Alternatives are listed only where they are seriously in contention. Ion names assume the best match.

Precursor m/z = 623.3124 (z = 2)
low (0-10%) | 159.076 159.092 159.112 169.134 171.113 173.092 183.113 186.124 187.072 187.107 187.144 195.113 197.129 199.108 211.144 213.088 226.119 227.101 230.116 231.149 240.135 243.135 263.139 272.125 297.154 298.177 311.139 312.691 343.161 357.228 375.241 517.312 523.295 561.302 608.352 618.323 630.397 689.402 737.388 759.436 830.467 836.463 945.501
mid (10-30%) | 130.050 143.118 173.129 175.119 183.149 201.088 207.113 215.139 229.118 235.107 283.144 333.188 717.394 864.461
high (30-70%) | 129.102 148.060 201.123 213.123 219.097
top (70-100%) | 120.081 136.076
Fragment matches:
- immonium F, 120.081
- y_1-18, 130.050
- immonium Y, 136.076
- internal VA-28, 143.118
- y_1, 148.060
- internal AD-28, 159.076
- internal VA, 171.113
- internal AD, 187.072
- y_2-18, 201.088
- internal YA-28, 207.113
- y_2, 219.097
- internal YA, 235.107
- internal DGV, 272.125
- internal FY-28, 283.144
- internal FY, 311.139
- internal VADG, 343.161
- b_3-18, 357.228
- b_3, 375.241
- b_5, 561.302
- b_6, 618.323
- a_7, 689.402
- b_7, 717.394
- a_8, 836.463
- b_8, 864.461
Best match: KFVADGVFYAE (0.99)
Molecular formula: C60H84N12O17; Theoretical neutral mass: 1244.6077 Da; Mass error: +2.0 ppm; Bonds covered: 7 of 10; Precursor neutral mass: 1244.610 Da; Termini: one end was not made by the enzyme; Stretches of unproven order: K1-V3, A4-D5

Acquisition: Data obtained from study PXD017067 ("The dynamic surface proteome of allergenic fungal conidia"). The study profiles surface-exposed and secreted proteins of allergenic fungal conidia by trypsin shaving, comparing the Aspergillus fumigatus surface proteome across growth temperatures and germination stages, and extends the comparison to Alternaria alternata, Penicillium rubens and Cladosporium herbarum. The sample was digested using trypsin. Instrument: Q Exactive.